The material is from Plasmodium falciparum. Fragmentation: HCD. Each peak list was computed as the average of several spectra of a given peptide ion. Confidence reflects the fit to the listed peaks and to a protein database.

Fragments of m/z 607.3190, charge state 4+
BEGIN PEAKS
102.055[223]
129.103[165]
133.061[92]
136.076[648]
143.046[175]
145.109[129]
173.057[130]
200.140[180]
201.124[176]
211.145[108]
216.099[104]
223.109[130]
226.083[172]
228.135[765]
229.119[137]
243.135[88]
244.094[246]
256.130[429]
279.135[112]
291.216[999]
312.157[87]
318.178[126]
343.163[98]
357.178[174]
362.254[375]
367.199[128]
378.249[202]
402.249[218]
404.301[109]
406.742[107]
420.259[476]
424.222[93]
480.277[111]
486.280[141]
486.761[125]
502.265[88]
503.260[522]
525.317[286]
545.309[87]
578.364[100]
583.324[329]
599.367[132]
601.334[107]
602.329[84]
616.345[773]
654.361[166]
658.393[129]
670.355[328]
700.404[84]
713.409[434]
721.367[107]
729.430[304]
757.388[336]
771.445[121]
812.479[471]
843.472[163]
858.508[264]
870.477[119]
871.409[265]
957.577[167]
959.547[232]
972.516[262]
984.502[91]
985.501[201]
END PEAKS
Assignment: (+144.10)-QTEILNELENIDLSSYEK(+144.10) - very strong
PTMs: an iTRAQ 4-plex tag on the N-terminus and an iTRAQ 4-plex tag on K18
Elemental formula: C100[13C]6H172N24[15N]2O38
Calculated monoisotopic mass: 2425.2468 Da
Backbone bonds with an ion: 12 of 17
Peak assignments:
102.055 → imm E
136.076 → imm Y
145.109 → whole tag
200.140 → LN-CO internal
201.124 → LS internal
216.099 → NE-CO internal
226.083 → NE-H2O internal
228.135 → LN internal
229.119 → ID internal
243.135 → EI internal
244.094 → NE internal
291.216 → y1+
343.163 → NID internal
357.178 → LNE internal
402.249 → y2-H2O+
420.259 → y2+
503.260 → b3+
583.324 → y3+
616.345 → b4+
670.355 → y4+
729.430 → b5+
757.388 → y5+
843.472 → b6+
870.477 → y6+
972.516 → b7+
985.501 → y7+